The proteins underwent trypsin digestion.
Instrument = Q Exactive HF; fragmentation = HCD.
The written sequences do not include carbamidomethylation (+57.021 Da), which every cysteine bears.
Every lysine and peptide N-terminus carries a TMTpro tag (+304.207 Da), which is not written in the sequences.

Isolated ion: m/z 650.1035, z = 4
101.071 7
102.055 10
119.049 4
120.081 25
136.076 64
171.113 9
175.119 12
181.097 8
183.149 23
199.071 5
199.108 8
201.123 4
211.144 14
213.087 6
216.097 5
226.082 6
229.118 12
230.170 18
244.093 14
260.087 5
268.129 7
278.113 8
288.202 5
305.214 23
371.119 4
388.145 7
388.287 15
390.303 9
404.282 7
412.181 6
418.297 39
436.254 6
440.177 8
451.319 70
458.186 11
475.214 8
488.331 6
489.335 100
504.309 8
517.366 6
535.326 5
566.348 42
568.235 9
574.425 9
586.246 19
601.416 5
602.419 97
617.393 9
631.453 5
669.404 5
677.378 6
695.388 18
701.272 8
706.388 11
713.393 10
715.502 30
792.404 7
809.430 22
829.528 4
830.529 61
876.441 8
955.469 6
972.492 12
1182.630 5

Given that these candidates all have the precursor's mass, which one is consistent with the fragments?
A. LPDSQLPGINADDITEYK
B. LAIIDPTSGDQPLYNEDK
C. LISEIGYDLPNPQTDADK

B fits best.

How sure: 99%
Fragment assignments: 101.071 = imm(Q) | 102.055 = imm(E) | 136.076 = imm(Y) | 171.113 = internal-PT-CO | 181.097 = internal-PT-H2O | 183.149 = internal-PL-CO | 199.108 = internal-PT | 201.123 = internal-ID-CO | 211.144 = internal-PL | 213.087 = internal-DP | 216.097 = internal-DQ-CO | 229.118 = internal-ID | 244.093 = internal-DQ | 260.087 = internal-SGD | 278.113 = internal-YN | 305.214 = cleaved tag | 388.145 = internal-SGDQ | 390.303 = a1 | 418.297 = b1 | 451.319 = y1 | 458.186 = internal-PTSGD | 489.335 = b2 | 566.348 = y2 | 574.425 = a3 | 586.246 = internal-PTSGDQ | 602.419 = b3 | 677.378 = y3-H2O | 695.388 = y3 | 715.502 = b4 | 792.404 = y4-NH3 | 809.430 = y4 | 830.529 = b5 | 955.469 = y5-NH3 | 972.492 = y5 | 1182.630 = y7